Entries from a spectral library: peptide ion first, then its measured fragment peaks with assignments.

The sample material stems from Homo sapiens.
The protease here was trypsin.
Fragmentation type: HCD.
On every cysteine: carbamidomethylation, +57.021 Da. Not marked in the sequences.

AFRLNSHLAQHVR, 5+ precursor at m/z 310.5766
(110.0721 | 26) (immonium H),
(120.0815 | 12) (immonium F),
(157.1343 | 2),
(175.1196 | 11) (y1),
(185.1289 | 2),
(191.1185 | 2) (a2),
(206.1278 | 6) (y3++),
(221.1043 | 2),
(223.9770 | 9),
(225.0995 | 2),
(230.0121 | 2),
(239.0966 | 4),
(241.9880 | 11),
(243.6459 | 2),
(250.9887 | 100),
(251.1514 | 2),
(261.1510 | 3),
(261.6440 | 3) (y4-NH3++),
(264.9805 | 2),
(270.1569 | 2) (y4++),
(274.1883 | 22) (y2),
(281.8251 | 2),
(287.1513 | 7),
(287.5012 | 6) (y7+++),
(290.6700 | 2),
(304.1781 | 4),
(305.6759 | 7) (y5++),
(316.5118 | 2) (y8+++),
(329.1882 | 3),
(329.4375 | 2),
(333.4427 | 7),
(333.6934 | 4),
(343.1769 | 2),
(355.1987 | 2),
(355.6937 | 6),
(361.4514 | 2),
(361.7001 | 7),
(361.9501 | 3),
(362.2197 | 8) (y6++),
(364.2049 | 17),
(365.9540 | 15),
(366.2050 | 12),
(370.2103 | 39),
(370.4607 | 31),
(378.2024 | 7),
(387.2138 | 3),
(392.8876 | 3),
(411.2477 | 13) (y3),
(430.7473 | 4) (y7++),
(434.7449 | 4),
(470.2641 | 5) (b8++),
(478.7761 | 2),
(522.2794 | 4) (y4-NH3),
(531.3051 | 7) (internal FRLN),
(534.2914 | 3),
(539.3077 | 6) (y4),
(590.3428 | 5),
(593.3168 | 3) (y5-NH3),
(600.3267 | 3),
(610.3445 | 12) (y5),
(618.3378 | 7),
(620.3317 | 2),
(723.4288 | 4) (y6),
(755.3986 | 5)
Match confidence: confident

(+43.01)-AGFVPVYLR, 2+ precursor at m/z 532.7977
(183.1881 | 4),
(197.1284 | 5) (internal VP),
(205.0970 | 1) (internal GF),
(219.1483 | 3),
(223.2339 | 2),
(224.2286 | 7),
(239.1780 | 2),
(240.1340 | 2),
(248.1385 | 2),
(276.1340 | 6),
(276.2214 | 24),
(291.1445 | 24) (a3),
(319.1395 | 34) (b3),
(324.1968 | 9) (y5++),
(346.2515 | 5),
(347.2078 | 2),
(352.2623 | 2),
(360.1920 | 3) (internal PVY),
(385.2817 | 2),
(386.2913 | 6),
(387.2916 | 17),
(418.2072 | 2) (b4),
(423.2978 | 3),
(434.2415 | 3) (y3-NH3),
(451.2653 | 4) (y3),
(480.3203 | 13),
(486.3575 | 2),
(494.4143 | 80),
(497.2866 | 2),
(499.8605 | 14),
(505.3237 | 9),
(506.2130 | 2),
(511.8709 | 2),
(512.8116 | 2),
(513.3220 | 4),
(513.8256 | 7),
(515.3506 | 5),
(519.3710 | 1),
(520.2461 | 3),
(523.3848 | 4),
(523.7197 | 2),
(550.3322 | 2) (y4),
(551.3965 | 2),
(559.4123 | 2),
(579.3900 | 15),
(591.2854 | 1),
(596.3017 | 2),
(598.3173 | 2),
(610.3776 | 2),
(611.3831 | 2),
(630.3587 | 3) (y5-NH3),
(647.3862 | 100) (y5),
(648.3011 | 5),
(678.4562 | 5),
(695.3707 | 1),
(697.3752 | 2),
(710.2952 | 3),
(719.3419 | 3),
(746.4551 | 23) (y6),
(882.4037 | 2),
(893.5333 | 2),
(907.4967 | 2),
(924.4497 | 3),
(950.5430 | 10) (y8)
Match confidence: confident

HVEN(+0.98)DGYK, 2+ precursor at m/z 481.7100
(110.0716 | 100) (immonium H),
(129.1023 | 59) (y1-H2O),
(130.0864 | 34) (y1-NH3),
(136.0759 | 29) (immonium Y),
(138.0371 | 6),
(147.1125 | 53) (y1),
(149.0241 | 10),
(152.0704 | 7),
(156.0766 | 60),
(175.1193 | 23),
(183.0144 | 8),
(185.1263 | 6),
(195.1169 | 6),
(209.1395 | 50) (a2),
(222.1670 | 6),
(237.1346 | 32) (b2),
(299.1386 | 7),
(299.6088 | 6),
(310.1781 | 7) (y2),
(367.1989 | 27) (y3),
(417.2269 | 7),
(471.7354 | 12),
(472.2389 | 29),
(474.2781 | 31),
(528.5364 | 7),
(597.2479 | 8) (y5),
(709.2756 | 7) (y6-NH3),
(726.2958 | 12) (y6),
(825.3547 | 13) (y7)
Match confidence: fairly confident